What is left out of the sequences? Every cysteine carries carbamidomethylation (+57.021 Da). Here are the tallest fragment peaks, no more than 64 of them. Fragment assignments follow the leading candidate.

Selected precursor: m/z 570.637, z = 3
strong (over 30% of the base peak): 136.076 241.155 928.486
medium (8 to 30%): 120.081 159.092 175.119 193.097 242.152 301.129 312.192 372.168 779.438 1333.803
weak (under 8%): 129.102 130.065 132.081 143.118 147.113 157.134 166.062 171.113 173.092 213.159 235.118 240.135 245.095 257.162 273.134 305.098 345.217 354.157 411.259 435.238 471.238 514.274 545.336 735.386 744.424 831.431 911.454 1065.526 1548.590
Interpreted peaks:
ion	m/z
y1	175.119
y7	831.431
y8	928.486
y13 2+	735.386
b2	241.155
b3	312.192
b4	411.259
y2-NH3	257.162
y8-NH3	911.454
a2	213.159
int AV-CO	143.118
int AV	171.113
int HP	235.118
int AVA	242.152
int YH-CO	273.134
int YH	301.129
int AYH	372.168
int VAYH	471.238
Imm-Y	136.076
Leading candidate: (+27.99)-VIAVAYHPSNNELVR
Estimated confidence: high
Competing matches: none close
PTMs: formylation on the N-terminus
Formula: C76H120N22O23
Calculated monoisotopic mass: 1708.8897 Da
Matched intensity: 69%
Cleavages seen: 6 of 14
Protein's organism: Sordaria macrospora
Observed mass: 1708.889 Da
Order not shown by the fragments: V1-I2, A5-H7, S9-V14

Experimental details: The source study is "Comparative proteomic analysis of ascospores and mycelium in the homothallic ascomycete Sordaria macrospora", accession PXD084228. The sample material stems from Sordaria macrospora. The sample: genotype: wild type; medium: SWG medium. The proteins were cleaved with trypsin. The spectra come from Q Exactive HF, and fragmentation was by HCD.